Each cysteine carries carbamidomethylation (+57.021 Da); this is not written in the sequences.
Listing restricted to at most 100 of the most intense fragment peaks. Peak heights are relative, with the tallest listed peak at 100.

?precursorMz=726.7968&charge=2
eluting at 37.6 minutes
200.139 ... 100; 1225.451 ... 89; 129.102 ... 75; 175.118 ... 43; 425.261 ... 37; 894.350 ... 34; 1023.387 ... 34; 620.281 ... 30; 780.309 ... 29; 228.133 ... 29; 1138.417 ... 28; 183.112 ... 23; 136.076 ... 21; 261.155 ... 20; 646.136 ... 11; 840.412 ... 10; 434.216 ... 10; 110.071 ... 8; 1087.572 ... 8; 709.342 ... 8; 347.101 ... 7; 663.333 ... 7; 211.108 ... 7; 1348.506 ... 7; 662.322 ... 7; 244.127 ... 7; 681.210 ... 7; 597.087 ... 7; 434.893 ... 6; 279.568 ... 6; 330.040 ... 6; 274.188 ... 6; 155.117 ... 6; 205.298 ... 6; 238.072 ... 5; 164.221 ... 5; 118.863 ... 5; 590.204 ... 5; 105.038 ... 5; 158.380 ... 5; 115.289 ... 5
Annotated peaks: {"y1 +R": 175.118, "y2 +V": 274.188, "y3 +C": 434.216, "y5 +GE": 620.281, "y6 +C": 780.309, "y7 +N": 894.350, "y8 +E": 1023.387, "y9 +D": 1138.417, "y10 +S": 1225.451, "b2 +NL": 228.133, "b2-NH3": 211.108, "a2": 200.139, "internal-CGE": 347.101}
What it could be:
1. NLSDENCGECVR, probability 99%
Mass error: +1.5 ppm
Share of listed intensity explained: 58%
Bond coverage: 9 of 11
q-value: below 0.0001
Protein: Zinc finger protein-like 1,Zinc finger protein-like 1 homolog (MEDL_53129, A0A8S3UBA1)
Position in protein: 59-70
Taxon: Mytilus edulis
Residues whose order the peaks leave open: N1-L2, G8-E9

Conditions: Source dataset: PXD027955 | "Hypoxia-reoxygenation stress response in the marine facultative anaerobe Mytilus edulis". Organism(s): Mytilus edulis. Recorded for this sample: material: digestive gland mitochondria; extract: phosphoprotein enrichment; treatment: normoxic control. The proteins had been digested by trypsin. Acquisition was done on Q Exactive.